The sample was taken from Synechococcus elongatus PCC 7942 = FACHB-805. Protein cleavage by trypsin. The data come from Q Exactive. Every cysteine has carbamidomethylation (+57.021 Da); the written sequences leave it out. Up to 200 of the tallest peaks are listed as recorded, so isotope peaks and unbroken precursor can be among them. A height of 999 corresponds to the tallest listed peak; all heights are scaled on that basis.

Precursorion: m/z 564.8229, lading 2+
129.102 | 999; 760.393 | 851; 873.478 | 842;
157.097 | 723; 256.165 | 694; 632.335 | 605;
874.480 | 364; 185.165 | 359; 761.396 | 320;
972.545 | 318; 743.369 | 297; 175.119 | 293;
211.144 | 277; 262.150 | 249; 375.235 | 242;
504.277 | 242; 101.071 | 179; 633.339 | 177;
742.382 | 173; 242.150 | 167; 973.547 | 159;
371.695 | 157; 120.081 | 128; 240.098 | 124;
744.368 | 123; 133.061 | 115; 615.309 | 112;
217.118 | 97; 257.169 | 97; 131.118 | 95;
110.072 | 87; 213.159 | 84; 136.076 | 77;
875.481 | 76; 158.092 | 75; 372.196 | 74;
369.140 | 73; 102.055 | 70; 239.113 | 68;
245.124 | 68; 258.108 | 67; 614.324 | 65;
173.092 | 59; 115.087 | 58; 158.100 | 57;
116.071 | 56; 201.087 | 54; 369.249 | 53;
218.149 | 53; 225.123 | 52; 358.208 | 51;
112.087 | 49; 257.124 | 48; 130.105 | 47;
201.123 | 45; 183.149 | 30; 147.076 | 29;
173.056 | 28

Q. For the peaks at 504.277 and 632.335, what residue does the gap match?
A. The residue matching the gap of 128.058 is glutamine (Q), residue mass 128.059.

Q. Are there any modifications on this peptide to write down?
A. No modification to report.

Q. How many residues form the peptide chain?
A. Number of residues: 10.

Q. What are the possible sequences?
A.
#1 GVVLQQELSR (very strong, 99%)

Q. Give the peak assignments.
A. 101.071 Imm-Q; 102.055 Imm-E; 112.087 Imm-R-NH3; 129.102 a2; 130.105 a2 13C; 157.097 b2; 158.092 y1-NH3; 158.100 b2 13C; 175.119 y1; 185.165 int VL-CO; 201.123 int LS; 213.159 int VL; 240.098 int QE-H2O; 242.150 int LQ; 245.124 y2-NH3; 256.165 b3; 257.124 int QQ; 257.169 b3 13C; 258.108 int QE; 262.150 y2; 358.208 y3-NH3; 369.249 b4; 371.695 y6-H2O^2; 372.196 y6-H2O^2 13C; 375.235 y3; 504.277 y4; 614.324 y5-H2O; 615.309 y5-NH3; 632.335 y5; 633.339 y5 13C; 742.382 y6-H2O; 743.369 y6-NH3; 744.368 y6-NH3 13C; 760.393 y6; 761.396 y6 13C; 873.478 y7; 874.480 y7 13C; 875.481 y7 13C2; 972.545 y8; 973.547 y8 13C